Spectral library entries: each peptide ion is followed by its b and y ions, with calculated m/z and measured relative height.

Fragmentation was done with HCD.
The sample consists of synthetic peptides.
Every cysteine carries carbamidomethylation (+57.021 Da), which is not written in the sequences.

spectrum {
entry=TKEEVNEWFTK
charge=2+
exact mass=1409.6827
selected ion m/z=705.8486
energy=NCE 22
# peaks
'147.113','0.14' y_1
'230.150','1.00' b_2
'248.160','0.25' y_2
'359.193','0.29' b_3
'395.229','0.19' y_3
'488.235','0.16' b_4
'581.308','0.23' y_4
'587.304','0.20' b_5
'632.796','0.04' b_10++
'655.325','0.29' y_10++
'710.351','0.09' y_5
'824.394','0.30' y_6
'830.389','0.11' b_7
'923.462','0.22' y_7
'1016.468','0.08' b_8
'1052.505','0.32' y_8
'1163.537','0.14' b_9
'1181.547','0.99' y_9
'1264.584','0.07' b_10
}

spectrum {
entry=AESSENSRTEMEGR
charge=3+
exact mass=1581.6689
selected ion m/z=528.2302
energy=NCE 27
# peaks
'201.087','0.15' b_2
'232.140','0.02' y_2
'288.119','0.01' b_3
'483.227','0.02' y_8++
'492.223','0.02' y_4
'540.249','0.05' y_9++
'604.770','0.05' y_10++
'648.286','0.13' y_11++
'691.802','1.00' y_12++
'756.323','0.06' y_13++
}

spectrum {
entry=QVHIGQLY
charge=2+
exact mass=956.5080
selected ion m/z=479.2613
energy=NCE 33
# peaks
'182.081','1.00' y_1
'268.153','0.04' b_5++
'295.165','0.18' y_2
'332.182','0.07' b_6++
'365.193','0.37' b_3
'478.277','0.15' b_4
'535.299','0.33' b_5
'663.357','0.62' b_6
'730.388','0.03' y_6
'776.441','0.11' b_7
}

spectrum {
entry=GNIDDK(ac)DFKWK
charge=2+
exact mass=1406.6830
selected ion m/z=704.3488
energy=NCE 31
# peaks
'147.113','0.22' y_1
'172.072','0.88' b_2
'285.156','0.13' b_3
'333.192','0.53' y_2
'343.161','0.02' b_6++
'400.183','0.05' b_4
'447.248','0.06' y_6++
'461.287','0.20' y_3
'504.761','0.15' y_7++
'515.210','0.04' b_5
'562.275','0.26' y_8++
'608.355','0.28' y_4
'618.817','0.37' y_9++
'675.838','0.06' y_10++
'685.315','0.05' b_6
'723.382','0.23' y_5
'800.342','0.04' b_7
'893.488','0.27' y_6
'947.411','0.04' b_8
'1008.515','0.42' y_7
'1123.542','1.00' y_8
'1236.626','0.18' y_9
'1261.585','0.06' b_10
}